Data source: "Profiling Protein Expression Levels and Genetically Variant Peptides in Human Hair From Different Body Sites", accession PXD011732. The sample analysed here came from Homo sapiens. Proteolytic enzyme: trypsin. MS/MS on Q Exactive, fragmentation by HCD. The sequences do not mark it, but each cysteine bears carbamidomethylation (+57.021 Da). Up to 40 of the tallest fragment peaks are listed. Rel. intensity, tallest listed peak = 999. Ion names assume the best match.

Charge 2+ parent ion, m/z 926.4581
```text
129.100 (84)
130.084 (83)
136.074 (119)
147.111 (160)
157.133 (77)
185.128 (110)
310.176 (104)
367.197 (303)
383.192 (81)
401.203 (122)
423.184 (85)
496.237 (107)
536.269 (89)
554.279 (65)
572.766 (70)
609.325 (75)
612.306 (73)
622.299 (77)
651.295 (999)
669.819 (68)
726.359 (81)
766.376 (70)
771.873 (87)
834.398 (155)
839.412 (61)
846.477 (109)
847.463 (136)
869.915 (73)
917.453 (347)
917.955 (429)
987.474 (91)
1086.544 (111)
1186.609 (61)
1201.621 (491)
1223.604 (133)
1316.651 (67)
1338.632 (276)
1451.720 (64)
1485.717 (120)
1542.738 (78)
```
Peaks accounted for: 917.955 precursor-H2O++ M+1 | 917.453 precursor-H2O++ | 367.197 y3 | 1338.632 y11 | 147.111 y1 | 834.398 y14++ | 1223.604 y10 | 401.203 b4 | 1485.717 b13 | 136.074 imm(Y) | 1086.544 y9 | 185.128 b2 | 496.237 y4 | 310.176 y2 | 987.474 y8 | 771.873 b14++ | 130.084 y1-NH3 | 383.192 b4-H2O | 726.359 y12++ | 1542.738 b14 | 622.299 b11++ | 157.133 a2 | 609.325 y5 | 869.915 y15++ | 612.306 y10++ | 572.766 b10++ | 766.376 b7 | 669.819 y11++ | 1451.720 y12
Call: LASELDHVQEVLEGYK, carrying a sodium ion in place of a proton (+21.982 Da) at an undetermined site
Confidence: 0.90